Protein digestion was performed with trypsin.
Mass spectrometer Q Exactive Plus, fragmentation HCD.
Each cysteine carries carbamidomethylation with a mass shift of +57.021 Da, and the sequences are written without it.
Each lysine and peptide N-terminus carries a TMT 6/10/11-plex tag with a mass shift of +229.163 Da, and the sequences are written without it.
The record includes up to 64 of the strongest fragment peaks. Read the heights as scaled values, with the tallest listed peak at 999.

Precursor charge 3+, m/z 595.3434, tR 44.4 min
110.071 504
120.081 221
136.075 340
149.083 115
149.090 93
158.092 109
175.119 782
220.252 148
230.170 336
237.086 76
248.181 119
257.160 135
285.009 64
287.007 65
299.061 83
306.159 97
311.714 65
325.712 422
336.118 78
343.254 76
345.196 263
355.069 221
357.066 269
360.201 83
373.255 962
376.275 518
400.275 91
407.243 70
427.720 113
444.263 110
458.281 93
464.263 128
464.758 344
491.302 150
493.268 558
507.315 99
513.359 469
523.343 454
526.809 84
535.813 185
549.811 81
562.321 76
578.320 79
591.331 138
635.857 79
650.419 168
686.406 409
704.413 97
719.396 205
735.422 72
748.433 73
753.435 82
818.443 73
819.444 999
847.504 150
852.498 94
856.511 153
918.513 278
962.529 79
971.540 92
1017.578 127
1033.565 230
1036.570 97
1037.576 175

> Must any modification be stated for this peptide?
Negative.

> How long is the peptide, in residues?
The peptide has 11 residues.

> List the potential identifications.
IGIHYDGLYFK
Estimated probability: 0.99

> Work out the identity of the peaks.
m/z 376.275: y(1)
m/z 523.343: y(2)
m/z 686.406: y(3)
m/z 856.511: y(5)
m/z 971.540: y(6)
m/z 343.254: b(1)
m/z 400.275: b(2)
m/z 513.359: b(3)
m/z 650.419: b(4)
m/z 325.712: b(4)²⁺
m/z 407.243: b(5)²⁺
m/z 464.758: b(6)²⁺
m/z 493.268: b(7)²⁺
m/z 549.811: b(8)²⁺
m/z 336.118: internal-YDG
m/z 110.071: Imm-H
m/z 120.081: Imm-F
m/z 136.075: Imm-Y
m/z 230.170: intact tag

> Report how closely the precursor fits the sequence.
+0.5 ppm, based on a calculated m/z of 595.3431.

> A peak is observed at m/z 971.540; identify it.
m/z 971.540: y(6), the last 6 residues (DGLYFK), charge 1+.

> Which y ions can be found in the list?
y1, y2, y3, y5 and y6.